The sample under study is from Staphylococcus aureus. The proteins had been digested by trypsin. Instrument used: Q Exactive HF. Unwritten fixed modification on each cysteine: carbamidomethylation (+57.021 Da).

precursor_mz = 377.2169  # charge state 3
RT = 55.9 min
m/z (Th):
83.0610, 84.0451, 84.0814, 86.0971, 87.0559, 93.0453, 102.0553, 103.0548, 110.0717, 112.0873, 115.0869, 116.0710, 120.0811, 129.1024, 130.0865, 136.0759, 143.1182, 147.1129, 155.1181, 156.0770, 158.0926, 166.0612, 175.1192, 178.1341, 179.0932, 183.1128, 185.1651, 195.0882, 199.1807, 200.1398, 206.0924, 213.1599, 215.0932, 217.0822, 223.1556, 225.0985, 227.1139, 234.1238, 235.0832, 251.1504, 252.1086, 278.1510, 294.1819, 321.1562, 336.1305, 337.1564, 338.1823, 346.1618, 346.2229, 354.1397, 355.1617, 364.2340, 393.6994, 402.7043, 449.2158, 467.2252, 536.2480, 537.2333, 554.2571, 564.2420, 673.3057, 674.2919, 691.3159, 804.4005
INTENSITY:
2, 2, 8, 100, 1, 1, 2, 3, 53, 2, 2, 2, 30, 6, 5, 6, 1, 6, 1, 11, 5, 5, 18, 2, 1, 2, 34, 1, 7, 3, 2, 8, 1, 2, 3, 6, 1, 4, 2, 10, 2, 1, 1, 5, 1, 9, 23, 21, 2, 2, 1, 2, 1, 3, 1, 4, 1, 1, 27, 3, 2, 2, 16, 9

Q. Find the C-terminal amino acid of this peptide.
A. Residue: arginine (R).

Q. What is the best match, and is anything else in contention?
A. LVILHSEYR, 0.99

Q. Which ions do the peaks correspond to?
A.
86.10	L/I immonium
110.07	H immonium
185.17	a2
554.26	y4
338.18	y2
346.16	y5++
175.12	y1
691.32	y5
251.15	internal-LH
804.40	y6
337.16	y5-H2O++
213.16	b2
225.10	internal-HS
136.08	Y immonium
321.16	y2-NH3
158.09	y1-NH3
467.23	y3
223.16	internal-LH-CO
402.70	y6++
112.09	R-NH3 immonium
364.23	internal-ILH
354.14	internal-HSE
84.05	E-H2O immonium
674.29	y5-NH3
673.31	y5-H2O
102.06	E immonium
217.08	internal-SE
536.25	y4-H2O
393.70	y6-H2O++
449.22	y3-H2O
537.23	y4-NH3
336.13	internal-HSE-H2O